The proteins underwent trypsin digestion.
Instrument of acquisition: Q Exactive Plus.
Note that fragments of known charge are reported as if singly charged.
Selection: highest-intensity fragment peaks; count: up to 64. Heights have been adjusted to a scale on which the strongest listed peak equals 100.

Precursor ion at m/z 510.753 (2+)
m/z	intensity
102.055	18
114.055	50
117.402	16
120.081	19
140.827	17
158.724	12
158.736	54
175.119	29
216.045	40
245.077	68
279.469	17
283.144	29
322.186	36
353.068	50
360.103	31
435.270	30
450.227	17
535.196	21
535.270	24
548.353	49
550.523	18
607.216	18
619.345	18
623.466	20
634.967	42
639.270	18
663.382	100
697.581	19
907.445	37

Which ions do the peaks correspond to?
175.12: y_1+, 322.19: y_2+, 435.27: y_3+, 548.35: y_4+, 663.38: y_5+, 907.45: y_7+, 114.06: b_1+, 360.10: int DED, 102.06: E immonium, 120.08: F immonium

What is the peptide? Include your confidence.
1) [+42.0106]-ADEDLIFR, probability 99%

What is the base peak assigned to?
Assignment for m/z 663.382: y_5+, i.e. the last 5 residues (DLIFR), charge 1+.